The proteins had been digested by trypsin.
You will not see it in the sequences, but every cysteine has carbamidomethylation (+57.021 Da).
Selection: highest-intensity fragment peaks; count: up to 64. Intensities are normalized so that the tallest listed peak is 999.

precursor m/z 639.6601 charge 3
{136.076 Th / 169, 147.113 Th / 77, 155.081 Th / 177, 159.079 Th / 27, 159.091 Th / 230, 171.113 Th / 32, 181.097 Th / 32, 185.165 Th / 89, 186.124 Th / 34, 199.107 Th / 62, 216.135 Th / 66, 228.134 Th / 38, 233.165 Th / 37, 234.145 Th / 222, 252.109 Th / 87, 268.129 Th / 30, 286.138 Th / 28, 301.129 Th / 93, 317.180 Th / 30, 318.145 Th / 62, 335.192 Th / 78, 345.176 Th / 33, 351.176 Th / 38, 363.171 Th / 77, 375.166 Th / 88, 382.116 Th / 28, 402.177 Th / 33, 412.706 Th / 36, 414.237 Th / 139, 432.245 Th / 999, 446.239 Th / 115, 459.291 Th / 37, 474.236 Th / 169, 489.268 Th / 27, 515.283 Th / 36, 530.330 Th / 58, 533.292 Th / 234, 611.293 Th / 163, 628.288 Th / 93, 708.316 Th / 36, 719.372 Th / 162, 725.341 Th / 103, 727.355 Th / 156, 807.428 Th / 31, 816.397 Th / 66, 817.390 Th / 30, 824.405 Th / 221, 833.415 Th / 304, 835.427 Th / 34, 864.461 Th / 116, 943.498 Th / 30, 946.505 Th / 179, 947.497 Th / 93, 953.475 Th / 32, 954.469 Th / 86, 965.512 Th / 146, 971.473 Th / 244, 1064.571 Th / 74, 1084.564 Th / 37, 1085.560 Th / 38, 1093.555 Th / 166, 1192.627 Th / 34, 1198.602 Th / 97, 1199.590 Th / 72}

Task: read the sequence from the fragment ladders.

The neutral mass is 1915.958 Da for the 3+ precursor at m/z 639.6601.

y series, C-terminal end first, starting from the mass of water plus a proton (19.018):
y1 147.113: +128.095 = K
y2 234.145: +87.032 = S
y3 335.192: +101.047 = T
y4 432.245: +97.053 = P
y5 533.292: +101.047 = T
y6 719.372: +186.080 = W
y7 833.415: +114.043 = N
y8 946.505: +113.090 = L/I
y10 1192.627: +246.122 = possibly F + V, or M(+15.99) + V (order not shown)
From the end of the y ladder to the whole peptide (MH+): 724.34 = unidentified residues

The b series is read from the N-terminus and starts from a proton (1.007):
b2 155.081: +154.074 = possibly G + P (order not shown)
b3 318.145: +163.064 = Y
b4 375.166: +57.021 = G
b5 474.236: +99.070 = V
b6 611.293: +137.057 = H
b7 725.341: +114.048 = N
b8 824.405: +99.064 = V
b9 971.473: +147.068 = F
b10 1084.564: +113.091 = L/I
b11 1198.602: +114.038 = N

Together the steps give (154.074 Da)YGVHNVFLNWTPTSK, with each open stretch written as its mass. Read L as L or I.

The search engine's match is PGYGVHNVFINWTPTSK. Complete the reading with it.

154.074 = PG (calculated 154.074)
Whole peptide: calculated 1915.958 Da, measured 1915.958.

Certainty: 0.99
Peak labels: 136.076 Y immonium, 147.113 y1, 155.081 b2, 159.091 W immonium, 171.113 internal-TP-28, 181.097 internal-TP-18, 199.107 internal-TP, 216.135 y2-18, 228.134 internal-IN, 234.145 y2, 252.109 internal-HN, 268.129 internal-PTS-18, 286.138 internal-PTS, 301.129 internal-NW, 317.180 y3-18, 318.145 b3, 335.192 y3, 351.176 internal-VHN, 363.171 b7^2, 375.166 b4, 402.177 internal-NWT, 412.706 b8^2, 414.237 y4-18, 432.245 y4, 446.239 a5, 474.236 b5, 515.283 y5-18, 533.292 y5, 611.293 b6, 708.316 b7-17, 719.372 y6, 725.341 b7, 824.405 b8, 833.415 y7, 946.505 y8, 971.473 b9, 1084.564 b10, 1085.560 b10 iso1, 1192.627 y10, 1198.602 b11